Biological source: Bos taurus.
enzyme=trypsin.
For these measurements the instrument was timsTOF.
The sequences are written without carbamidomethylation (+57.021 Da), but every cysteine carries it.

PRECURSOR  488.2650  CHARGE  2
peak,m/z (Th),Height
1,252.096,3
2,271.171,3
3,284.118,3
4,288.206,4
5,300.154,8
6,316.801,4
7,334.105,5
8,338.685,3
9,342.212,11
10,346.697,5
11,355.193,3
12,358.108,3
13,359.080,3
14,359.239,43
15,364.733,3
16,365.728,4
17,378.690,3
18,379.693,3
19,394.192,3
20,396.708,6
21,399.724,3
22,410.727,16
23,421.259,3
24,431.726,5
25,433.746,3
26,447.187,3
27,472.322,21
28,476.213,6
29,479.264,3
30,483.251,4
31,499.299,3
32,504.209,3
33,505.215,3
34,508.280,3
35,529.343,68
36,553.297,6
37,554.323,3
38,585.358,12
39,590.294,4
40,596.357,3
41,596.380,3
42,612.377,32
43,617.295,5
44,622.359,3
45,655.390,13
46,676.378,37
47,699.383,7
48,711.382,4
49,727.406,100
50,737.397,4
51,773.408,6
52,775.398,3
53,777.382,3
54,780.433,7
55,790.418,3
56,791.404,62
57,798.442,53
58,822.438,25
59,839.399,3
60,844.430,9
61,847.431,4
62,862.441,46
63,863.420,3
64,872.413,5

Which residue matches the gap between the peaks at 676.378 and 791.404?
Delta = 115.026; match: aspartate (D) (residue mass 115.027).

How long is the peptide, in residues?
A total of 9 residues.

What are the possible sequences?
{"LADM(ox)GIAIR": "99%"}

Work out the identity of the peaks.
727.406 (y7-64), 529.343 (y5), 791.404 (y7), 798.442 (y8-64), 862.441 (y8), 359.239 (y3), 676.378 (y6), 612.377 (y6-64), 472.322 (y4), 342.212 (y3-17), 844.430 (y8-18), 300.154 (b3), 476.213 (a5), 553.297 (b6-64), 431.726 (y8^2), 334.105 (internal-ADM(ox)), 617.295 (b6), 447.187 (b4), 504.209 (b5), 399.724 (y8-64^2), 479.264 (parent-18^2)

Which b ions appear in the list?
b3, b4, b5 and b6.